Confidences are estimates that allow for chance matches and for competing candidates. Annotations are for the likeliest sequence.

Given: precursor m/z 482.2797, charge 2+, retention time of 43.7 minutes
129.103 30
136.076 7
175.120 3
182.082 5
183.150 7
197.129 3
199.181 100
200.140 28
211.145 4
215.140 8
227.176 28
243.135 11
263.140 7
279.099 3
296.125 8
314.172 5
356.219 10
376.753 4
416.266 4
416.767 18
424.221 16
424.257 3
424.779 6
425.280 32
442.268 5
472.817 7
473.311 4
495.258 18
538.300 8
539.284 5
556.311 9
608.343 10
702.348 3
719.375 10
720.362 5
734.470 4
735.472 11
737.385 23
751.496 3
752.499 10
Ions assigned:
136.076  Y immonium
182.082  y1+
199.181  a2+
200.140  int. AK
215.140  int. IE-CO
227.176  b2+
243.135  int. IE
279.099  y2-NH3+
296.125  y2+
314.172  int. EIA
356.219  b3+
424.221  y3+
442.268  int. EIAK
495.258  y4+
608.343  y5+
719.375  y6-H2O+
720.362  y6-NH3+
737.385  y6+
First choice: LIEIAKNY - 99%
Error: +1.2 ppm; Share of listed intensity explained: 62%; Protein's organism: Homo sapiens

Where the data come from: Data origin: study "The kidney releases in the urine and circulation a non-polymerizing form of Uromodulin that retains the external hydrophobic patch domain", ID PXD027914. Species of origin: Homo sapiens. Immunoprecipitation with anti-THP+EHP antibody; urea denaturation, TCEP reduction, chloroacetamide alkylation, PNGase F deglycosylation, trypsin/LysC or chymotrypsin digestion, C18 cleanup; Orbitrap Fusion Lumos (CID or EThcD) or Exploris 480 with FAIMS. Recorded for this sample: method: Orbitrap Fusion Lumos, chymotrypsin digest, EThcD. Digested with chymotrypsin. The spectra were recorded with HCD fragmentation.